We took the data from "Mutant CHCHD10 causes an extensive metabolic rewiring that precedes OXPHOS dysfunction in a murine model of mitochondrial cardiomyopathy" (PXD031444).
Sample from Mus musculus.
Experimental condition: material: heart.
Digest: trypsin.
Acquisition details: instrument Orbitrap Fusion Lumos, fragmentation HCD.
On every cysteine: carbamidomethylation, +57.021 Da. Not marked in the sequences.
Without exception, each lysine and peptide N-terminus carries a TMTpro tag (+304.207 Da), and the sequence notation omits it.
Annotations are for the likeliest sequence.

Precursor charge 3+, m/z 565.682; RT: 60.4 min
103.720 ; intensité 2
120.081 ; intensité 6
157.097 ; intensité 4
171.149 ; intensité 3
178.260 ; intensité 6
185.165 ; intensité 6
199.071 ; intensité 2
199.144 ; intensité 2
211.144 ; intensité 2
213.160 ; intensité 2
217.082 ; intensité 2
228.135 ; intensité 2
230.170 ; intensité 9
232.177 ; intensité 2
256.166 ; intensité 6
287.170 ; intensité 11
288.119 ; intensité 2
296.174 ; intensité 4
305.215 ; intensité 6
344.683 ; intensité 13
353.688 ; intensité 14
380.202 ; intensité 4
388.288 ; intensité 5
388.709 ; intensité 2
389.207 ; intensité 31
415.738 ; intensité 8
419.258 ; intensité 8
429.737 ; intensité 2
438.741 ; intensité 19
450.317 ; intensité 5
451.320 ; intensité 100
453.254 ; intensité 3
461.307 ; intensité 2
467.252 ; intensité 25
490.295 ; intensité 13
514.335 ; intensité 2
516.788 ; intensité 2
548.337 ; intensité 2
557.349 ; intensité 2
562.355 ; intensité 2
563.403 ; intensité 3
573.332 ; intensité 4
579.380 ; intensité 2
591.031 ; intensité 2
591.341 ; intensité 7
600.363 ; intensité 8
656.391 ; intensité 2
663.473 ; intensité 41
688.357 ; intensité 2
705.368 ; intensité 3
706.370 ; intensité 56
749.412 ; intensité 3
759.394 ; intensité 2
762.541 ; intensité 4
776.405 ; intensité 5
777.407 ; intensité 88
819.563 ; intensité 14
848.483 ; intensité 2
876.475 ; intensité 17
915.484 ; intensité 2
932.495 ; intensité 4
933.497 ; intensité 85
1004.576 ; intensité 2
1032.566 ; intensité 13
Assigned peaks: 451.320 (y1), 663.473 (y3), 762.541 (y4), 819.563 (y5), 419.258 (b1), 490.295 (b2), 591.341 (b3), 706.370 (b4), 777.407 (b5), 876.475 (b6), 933.497 (b7), 1032.566 (b8), 573.332 (b3-H2O), 688.357 (b4-H2O), 759.394 (b5-H2O), 915.484 (b7-H2O), 749.412 (a5), 848.483 (a6), 1004.576 (a8), 157.097 (internal-VG), 171.149 (internal-VV-CO), 185.165 (internal-VL-CO), 199.071 (internal-TD-H2O), 199.144 (internal-VV), 213.160 (internal-VL), 217.082 (internal-TD), 228.135 (internal-AVG), 256.166 (internal-VGV), 288.119 (internal-ATD), 305.215 (intact tag)
Best match: NATDAVGVVLK [99%]
Formula: C63[13C]14H133N15[15N]4O22; Intensity explained: 70%; Source protein: Small ribosomal subunit protein mS29 (Dap3, Q9ER88); Location: 228-238; Organism: Mus musculus; Neutral mass: 1694.024 Da; Residues whose order the peaks leave open: V9-L10